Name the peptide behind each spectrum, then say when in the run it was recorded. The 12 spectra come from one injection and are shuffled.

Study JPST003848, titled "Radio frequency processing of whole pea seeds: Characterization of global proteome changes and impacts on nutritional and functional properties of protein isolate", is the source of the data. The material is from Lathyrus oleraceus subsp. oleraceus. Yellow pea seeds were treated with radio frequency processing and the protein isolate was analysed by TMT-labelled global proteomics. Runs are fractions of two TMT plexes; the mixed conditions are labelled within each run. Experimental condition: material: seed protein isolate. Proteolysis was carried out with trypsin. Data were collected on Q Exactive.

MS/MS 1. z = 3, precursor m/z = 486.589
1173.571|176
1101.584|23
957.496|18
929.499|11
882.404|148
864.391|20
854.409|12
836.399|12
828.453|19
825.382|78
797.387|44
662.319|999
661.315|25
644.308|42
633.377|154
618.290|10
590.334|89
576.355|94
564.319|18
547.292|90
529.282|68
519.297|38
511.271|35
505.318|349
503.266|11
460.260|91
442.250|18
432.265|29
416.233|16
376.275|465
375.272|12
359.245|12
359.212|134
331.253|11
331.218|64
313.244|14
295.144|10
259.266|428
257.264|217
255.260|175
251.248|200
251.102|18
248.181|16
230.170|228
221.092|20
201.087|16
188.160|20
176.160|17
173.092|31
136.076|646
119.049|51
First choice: (+229.16)-ETSDYGAEK(+229.16)
P(correct): 0.99
Labelled peaks:
Imm-Y: 136.076
int AE-CO: 173.092
int AE: 201.087
int YG: 221.092
whole tag: 230.170
a1: 331.218
b1: 359.212
y1-NH3: 359.245
y1: 376.275
a2: 432.265
b2-H2O: 442.250
b2: 460.260
y2: 505.318
a3: 519.297
b3-H2O: 529.282
b3: 547.292
y3: 576.355
y4: 633.377
b4-H2O: 644.308
b4: 662.319
a5: 797.387
b5: 825.382
a6: 854.409
b6-H2O: 864.391
b6: 882.404
RT: 29.9 min

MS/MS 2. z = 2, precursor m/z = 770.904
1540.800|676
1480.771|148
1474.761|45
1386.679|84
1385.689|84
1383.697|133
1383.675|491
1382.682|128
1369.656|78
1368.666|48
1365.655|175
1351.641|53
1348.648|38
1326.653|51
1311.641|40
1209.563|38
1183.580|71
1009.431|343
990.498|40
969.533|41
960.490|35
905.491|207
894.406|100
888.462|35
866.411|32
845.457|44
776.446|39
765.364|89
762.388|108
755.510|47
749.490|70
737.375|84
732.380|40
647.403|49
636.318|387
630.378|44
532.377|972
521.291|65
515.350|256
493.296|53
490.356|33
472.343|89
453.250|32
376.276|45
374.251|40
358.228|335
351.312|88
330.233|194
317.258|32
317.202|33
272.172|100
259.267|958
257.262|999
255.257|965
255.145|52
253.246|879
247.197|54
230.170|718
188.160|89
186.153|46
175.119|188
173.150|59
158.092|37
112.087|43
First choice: (+229.16)-QYDEEDK(+229.16)R
P(correct): 0.99
Labelled peaks:
Imm-R-NH3: 112.087
y1-NH3: 158.092
y1: 175.119
whole tag: 230.170
a1: 330.233
b1: 358.228
y5²⁺: 453.250
a2: 493.296
y2-NH3: 515.350
b2: 521.291
y2: 532.377
y3-NH3: 630.378
b3: 636.318
y3: 647.403
p-NH3²⁺: 762.388
b4: 765.364
y4: 776.446
a5: 866.411
y5-NH3: 888.462
b5: 894.406
y5: 905.491
b6: 1009.431
y7: 1183.580
p: 1540.800
RT: 20.5 min

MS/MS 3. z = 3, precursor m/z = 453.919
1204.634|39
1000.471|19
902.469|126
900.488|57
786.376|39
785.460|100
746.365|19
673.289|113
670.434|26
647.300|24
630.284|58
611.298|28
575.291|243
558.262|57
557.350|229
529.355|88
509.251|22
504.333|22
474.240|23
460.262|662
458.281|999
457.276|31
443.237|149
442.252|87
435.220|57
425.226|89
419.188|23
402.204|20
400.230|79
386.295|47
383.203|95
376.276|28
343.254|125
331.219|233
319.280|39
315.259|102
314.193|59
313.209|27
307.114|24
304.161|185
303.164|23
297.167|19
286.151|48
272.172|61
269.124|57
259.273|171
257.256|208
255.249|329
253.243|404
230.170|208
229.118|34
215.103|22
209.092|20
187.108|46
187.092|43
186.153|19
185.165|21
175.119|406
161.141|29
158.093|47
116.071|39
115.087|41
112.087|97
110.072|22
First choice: (+229.16)-LDVLDDERR
P(correct): 0.99
Labelled peaks:
Imm-R-NH3: 112.087
y1-NH3: 158.093
y1: 175.119
int DV-CO: 187.108
int DV: 215.103
int LD: 229.118
whole tag: 230.170
int ER: 286.151
y2-H2O: 313.209
y2-NH3: 314.193
a1: 315.259
y2: 331.219
b1: 343.254
y6²⁺: 402.204
y3-H2O: 442.252
y3-NH3: 443.237
b2: 458.281
y3: 460.262
y8²⁺: 509.251
a3: 529.355
b3: 557.350
y4-NH3: 558.262
y4: 575.291
b4: 670.434
y5-NH3: 673.289
b5: 785.460
y6-NH3: 786.376
b6: 900.488
y7: 902.469
y8-NH3: 1000.471
RT: 42.5 min

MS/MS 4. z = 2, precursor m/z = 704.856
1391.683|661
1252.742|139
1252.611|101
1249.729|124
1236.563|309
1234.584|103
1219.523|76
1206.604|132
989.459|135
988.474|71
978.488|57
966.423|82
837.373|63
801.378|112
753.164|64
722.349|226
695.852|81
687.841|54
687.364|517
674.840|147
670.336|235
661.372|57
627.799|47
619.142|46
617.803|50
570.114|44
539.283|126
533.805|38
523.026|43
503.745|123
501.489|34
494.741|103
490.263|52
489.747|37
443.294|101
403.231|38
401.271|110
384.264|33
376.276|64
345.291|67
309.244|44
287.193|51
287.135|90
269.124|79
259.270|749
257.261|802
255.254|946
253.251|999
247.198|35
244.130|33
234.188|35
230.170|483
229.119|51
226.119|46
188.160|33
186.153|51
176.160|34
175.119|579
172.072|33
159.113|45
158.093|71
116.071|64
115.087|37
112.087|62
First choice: (+229.16)-GREDMTSVER
P(correct): 0.99
Labelled peaks:
Imm-R-NH3: 112.087
y1-NH3: 158.093
y1: 175.119
whole tag: 230.170
y2-NH3: 287.135
b1: 287.193
y3: 403.231
b2: 443.294
y4: 490.263
b7-H2O²⁺: 494.741
b7²⁺: 503.745
b9²⁺: 617.803
b4-NH3: 670.336
b4: 687.364
p-H2O²⁺: 695.852
y6: 722.349
b5-NH3: 801.378
y7: 837.373
y8: 966.423
b7-H2O: 988.474
b7-NH3: 989.459
RT: 19.2 min

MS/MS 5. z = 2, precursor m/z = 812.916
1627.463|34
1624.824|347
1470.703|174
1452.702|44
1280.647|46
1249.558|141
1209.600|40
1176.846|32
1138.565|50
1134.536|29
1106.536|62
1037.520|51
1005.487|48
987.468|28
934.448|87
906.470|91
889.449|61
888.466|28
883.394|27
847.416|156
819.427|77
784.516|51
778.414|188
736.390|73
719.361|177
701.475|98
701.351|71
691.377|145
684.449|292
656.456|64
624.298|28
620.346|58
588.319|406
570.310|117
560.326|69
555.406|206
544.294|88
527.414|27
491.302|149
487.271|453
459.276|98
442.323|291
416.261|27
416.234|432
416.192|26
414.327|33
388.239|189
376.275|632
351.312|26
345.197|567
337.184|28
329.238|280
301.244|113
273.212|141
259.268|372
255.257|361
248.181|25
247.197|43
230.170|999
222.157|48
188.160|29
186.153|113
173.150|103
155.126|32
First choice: (+229.16)-DAATMQSAEDK(+229.16)
P(correct): 0.99
Labelled peaks:
whole tag: 230.170
b1: 345.197
y1: 376.275
a2: 388.239
b2: 416.234
a3: 459.276
b3: 487.271
y2: 491.302
a4: 560.326
b4-H2O: 570.310
b4: 588.319
y3: 620.346
y4: 691.377
b5-H2O: 701.351
b5: 719.361
y5: 778.414
a6: 819.427
b6: 847.416
y6-H2O: 888.466
y6-NH3: 889.449
y6: 906.470
b7: 934.448
b8-H2O: 987.468
b8: 1005.487
y7: 1037.520
a9: 1106.536
b9: 1134.536
y8: 1138.565
y9: 1209.600
b10: 1249.558
y10: 1280.647
p: 1624.824
RT: 34.1 min

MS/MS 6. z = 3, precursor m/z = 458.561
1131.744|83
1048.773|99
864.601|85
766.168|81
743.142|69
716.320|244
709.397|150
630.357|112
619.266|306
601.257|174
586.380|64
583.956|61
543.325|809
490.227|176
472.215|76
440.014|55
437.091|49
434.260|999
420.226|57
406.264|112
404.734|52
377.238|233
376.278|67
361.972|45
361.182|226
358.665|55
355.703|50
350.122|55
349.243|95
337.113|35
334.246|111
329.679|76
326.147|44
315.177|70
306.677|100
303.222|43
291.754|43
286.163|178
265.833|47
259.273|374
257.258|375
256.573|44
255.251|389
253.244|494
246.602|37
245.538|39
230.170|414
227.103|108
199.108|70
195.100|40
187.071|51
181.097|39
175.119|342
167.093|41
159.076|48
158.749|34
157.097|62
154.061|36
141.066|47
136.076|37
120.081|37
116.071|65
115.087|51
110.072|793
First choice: (+229.16)-FGHSPEEGER
P(correct): 0.99
Labelled peaks:
Imm-H: 110.072
Imm-F: 120.081
int EG-CO: 159.076
y1: 175.119
y3²⁺: 181.097
int EG: 187.071
int PE-CO: 199.108
int PE: 227.103
whole tag: 230.170
b3²⁺: 286.163
b4²⁺: 329.679
a1: 349.243
y6²⁺: 358.665
y3: 361.182
b1: 377.238
a2: 406.264
b2: 434.260
y4-H2O: 472.215
y4: 490.227
a3: 543.325
y5-H2O: 601.257
y5: 619.266
y6: 716.320
RT: 18.8 min

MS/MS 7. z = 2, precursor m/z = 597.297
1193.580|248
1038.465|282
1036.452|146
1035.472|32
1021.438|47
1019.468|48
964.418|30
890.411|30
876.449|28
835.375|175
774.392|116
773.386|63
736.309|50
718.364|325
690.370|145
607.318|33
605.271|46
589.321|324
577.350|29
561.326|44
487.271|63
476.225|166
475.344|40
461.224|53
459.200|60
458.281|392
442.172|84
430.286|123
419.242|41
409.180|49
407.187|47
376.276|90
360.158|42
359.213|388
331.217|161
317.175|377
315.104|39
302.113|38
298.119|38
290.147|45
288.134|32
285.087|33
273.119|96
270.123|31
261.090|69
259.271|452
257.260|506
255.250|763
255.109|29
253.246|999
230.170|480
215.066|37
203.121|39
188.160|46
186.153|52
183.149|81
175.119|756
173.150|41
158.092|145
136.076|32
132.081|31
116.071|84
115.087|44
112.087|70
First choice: (+229.16)-EVMEWDR
P(correct): 0.99
Labelled peaks:
Imm-R-NH3: 112.087
y1-NH3: 158.092
y1: 175.119
whole tag: 230.170
y2-NH3: 273.119
y2: 290.147
a1: 331.217
b1: 359.213
int VME: 360.158
a2: 430.286
b2: 458.281
y3-NH3: 459.200
y3: 476.225
a3: 561.326
b3: 589.321
y4: 605.271
a4: 690.370
b4: 718.364
y5: 736.309
y6: 835.375
b6: 1019.468
p: 1193.580
RT: 43.3 min

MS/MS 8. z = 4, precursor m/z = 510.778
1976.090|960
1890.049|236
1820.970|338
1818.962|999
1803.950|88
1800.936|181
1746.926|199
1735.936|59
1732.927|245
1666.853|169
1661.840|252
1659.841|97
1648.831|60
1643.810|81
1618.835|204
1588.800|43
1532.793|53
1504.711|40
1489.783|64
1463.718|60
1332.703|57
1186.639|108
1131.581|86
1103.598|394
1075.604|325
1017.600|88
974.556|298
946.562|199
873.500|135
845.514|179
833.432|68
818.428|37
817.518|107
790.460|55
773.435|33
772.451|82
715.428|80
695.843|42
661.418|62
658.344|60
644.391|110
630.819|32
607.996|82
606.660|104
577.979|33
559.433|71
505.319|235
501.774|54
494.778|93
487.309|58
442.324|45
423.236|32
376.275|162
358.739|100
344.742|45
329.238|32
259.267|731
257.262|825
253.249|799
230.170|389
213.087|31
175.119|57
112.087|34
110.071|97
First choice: (+229.16)-K(+229.16)EEEEM(+15.99)EREK(+229.16)
P(correct): 0.99
Labelled peaks:
Imm-R-NH3: 112.087
whole tag: 230.170
b2²⁺: 358.739
y1: 376.275
y2-H2O: 487.309
p-CH4SO⁴⁺: 494.778
y2: 505.319
a1: 559.433
y3-NH3: 644.391
y3: 661.418
y4-H2O: 772.451
y4-NH3: 773.435
y4: 790.460
a3: 817.518
b3: 845.514
y5-CH4SO: 873.500
a4: 946.562
b4: 974.556
a5: 1075.604
b5: 1103.598
y7-CH4SO: 1131.581
b6-CH4SO: 1186.639
RT: 20.7 min

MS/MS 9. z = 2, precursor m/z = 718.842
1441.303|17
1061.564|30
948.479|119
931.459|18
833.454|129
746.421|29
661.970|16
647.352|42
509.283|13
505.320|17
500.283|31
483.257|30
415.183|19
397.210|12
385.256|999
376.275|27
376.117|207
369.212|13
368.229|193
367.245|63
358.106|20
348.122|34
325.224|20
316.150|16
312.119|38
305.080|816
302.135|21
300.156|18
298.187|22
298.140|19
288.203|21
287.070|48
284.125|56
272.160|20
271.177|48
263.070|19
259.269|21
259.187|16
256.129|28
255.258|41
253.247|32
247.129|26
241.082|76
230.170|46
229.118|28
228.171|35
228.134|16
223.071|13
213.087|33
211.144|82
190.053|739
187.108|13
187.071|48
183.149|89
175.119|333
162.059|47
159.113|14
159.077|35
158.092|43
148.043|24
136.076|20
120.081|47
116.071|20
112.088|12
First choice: (+42.01)-M(+15.99)DAIDSVFDPLR
P(correct): 0.99
Labelled peaks:
Imm-R-NH3: 112.088
Imm-F: 120.081
y1-NH3: 158.092
int DA-CO: 159.077
int SV-CO: 159.113
a1: 162.059
y1: 175.119
int PL-CO: 183.149
int DA: 187.071
int SV: 187.108
b1: 190.053
int PL: 211.144
int DP: 213.087
int ID: 229.118
b2-CH4SO: 241.082
y2-NH3: 271.177
int DSV-H2O: 284.125
b2-H2O: 287.070
y2: 288.203
int IDS-H2O: 298.140
int DAI: 300.156
int DSV: 302.135
b2: 305.080
b3-CH4SO: 312.119
int IDS: 316.150
a3: 348.122
b3-H2O: 358.106
y3-H2O: 367.245
y3-NH3: 368.229
b3: 376.117
y3: 385.256
int DAID: 415.183
y4-NH3: 483.257
y4: 500.283
y5: 647.352
y6: 746.421
y7: 833.454
y8-NH3: 931.459
y8: 948.479
y9: 1061.564
RT: 83.9 min

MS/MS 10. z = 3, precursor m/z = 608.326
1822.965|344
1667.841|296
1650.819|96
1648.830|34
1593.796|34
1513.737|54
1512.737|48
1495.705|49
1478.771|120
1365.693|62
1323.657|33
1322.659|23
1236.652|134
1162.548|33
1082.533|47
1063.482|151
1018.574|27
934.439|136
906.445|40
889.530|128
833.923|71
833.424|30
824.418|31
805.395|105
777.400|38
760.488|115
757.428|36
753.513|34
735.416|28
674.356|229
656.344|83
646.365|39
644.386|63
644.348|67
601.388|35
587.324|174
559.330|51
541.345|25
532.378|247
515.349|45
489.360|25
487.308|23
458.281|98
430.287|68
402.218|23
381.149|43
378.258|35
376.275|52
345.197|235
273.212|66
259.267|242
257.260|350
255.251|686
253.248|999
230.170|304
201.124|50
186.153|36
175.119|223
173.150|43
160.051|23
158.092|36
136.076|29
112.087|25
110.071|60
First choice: (+229.16)-DIESMEEVEK(+229.16)R
P(correct): 0.99
Labelled peaks:
Imm-R-NH3: 112.087
y1-NH3: 158.092
y1: 175.119
whole tag: 230.170
b1: 345.197
a2: 430.287
b2: 458.281
y2-NH3: 515.349
y2: 532.378
a3: 559.330
b3: 587.324
y3-NH3: 644.386
a4: 646.365
b4-H2O: 656.344
b4: 674.356
y4: 760.488
a5: 777.400
b5: 805.395
y5: 889.530
a6: 906.445
b6: 934.439
y6: 1018.574
b7: 1063.482
b8: 1162.548
y8: 1236.652
y9: 1365.693
y10: 1478.771
p: 1822.965
RT: 43.0 min

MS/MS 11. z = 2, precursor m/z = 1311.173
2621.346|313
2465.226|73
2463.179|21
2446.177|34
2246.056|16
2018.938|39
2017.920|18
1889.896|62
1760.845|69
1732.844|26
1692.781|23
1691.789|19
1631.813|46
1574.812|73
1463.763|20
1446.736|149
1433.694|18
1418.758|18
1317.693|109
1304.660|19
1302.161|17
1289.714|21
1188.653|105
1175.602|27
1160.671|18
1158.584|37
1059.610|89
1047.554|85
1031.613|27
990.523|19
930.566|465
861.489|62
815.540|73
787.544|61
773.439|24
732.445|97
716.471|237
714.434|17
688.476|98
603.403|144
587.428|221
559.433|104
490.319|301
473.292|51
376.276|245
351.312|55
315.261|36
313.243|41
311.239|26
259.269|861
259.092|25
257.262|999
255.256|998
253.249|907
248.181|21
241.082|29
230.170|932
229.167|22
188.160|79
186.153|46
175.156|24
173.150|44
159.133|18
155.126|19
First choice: (+229.16)-K(+229.16)EVDEEEEQGEEEINK(+229.16)
P(correct): 0.99
Labelled peaks:
whole tag: 230.170
y1: 376.276
y2-NH3: 473.292
y2: 490.319
a1: 559.433
b1: 587.428
y3: 603.403
a2: 688.476
y4-H2O: 714.434
b2: 716.471
y4: 732.445
a3: 787.544
b3: 815.540
y5: 861.489
b4: 930.566
y6: 990.523
a5: 1031.613
y7: 1047.554
b5: 1059.610
y8-NH3: 1158.584
y8: 1175.602
b6: 1188.653
p-H2O²⁺: 1302.161
y9: 1304.660
b7: 1317.693
y10: 1433.694
b8: 1446.736
b10: 1631.813
y12: 1691.789
y12 13C: 1692.781
b11: 1760.845
b12: 1889.896
b13: 2018.938
b15: 2246.056
p: 2621.346
RT: 40.5 min

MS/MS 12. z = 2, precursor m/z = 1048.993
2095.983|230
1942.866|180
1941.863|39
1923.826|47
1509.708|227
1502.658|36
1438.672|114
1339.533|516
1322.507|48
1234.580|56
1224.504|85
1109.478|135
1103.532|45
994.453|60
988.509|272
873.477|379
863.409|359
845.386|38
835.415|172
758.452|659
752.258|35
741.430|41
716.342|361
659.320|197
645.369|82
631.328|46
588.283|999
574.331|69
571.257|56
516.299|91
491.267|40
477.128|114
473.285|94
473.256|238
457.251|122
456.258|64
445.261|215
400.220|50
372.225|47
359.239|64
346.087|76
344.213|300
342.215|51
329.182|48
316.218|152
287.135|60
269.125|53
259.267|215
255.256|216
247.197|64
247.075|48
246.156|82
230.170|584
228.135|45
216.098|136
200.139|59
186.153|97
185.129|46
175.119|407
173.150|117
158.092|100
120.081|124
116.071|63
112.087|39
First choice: (+229.16)-NEDAGFMDDDIATNIAR
P(correct): 0.99
Labelled peaks:
Imm-R-NH3: 112.087
Imm-F: 120.081
y1-NH3: 158.092
y1: 175.119
int IA: 185.129
int NI-CO: 200.139
int TN: 216.098
int NI: 228.135
whole tag: 230.170
y2: 246.156
int MD: 247.075
int ATN-H2O: 269.125
int ATN: 287.135
a1: 316.218
int TNI: 329.182
y3-NH3: 342.215
b1: 344.213
int DDD: 346.087
y3: 359.239
int IATN: 400.220
a2: 445.261
y4-NH3: 456.258
b2: 473.256
y4: 473.285
int MDDD: 477.128
b3-NH3: 571.257
y5: 574.331
b3: 588.283
a4: 631.328
y6: 645.369
b4: 659.320
b5: 716.342
y7-NH3: 741.430
y7: 758.452
a6: 835.415
b6: 863.409
y8: 873.477
y9: 988.509
b7: 994.453
y10: 1103.532
b8: 1109.478
b9: 1224.504
y11: 1234.580
b10-NH3: 1322.507
b10: 1339.533
y13: 1438.672
y14: 1509.708
RT: 59.6 min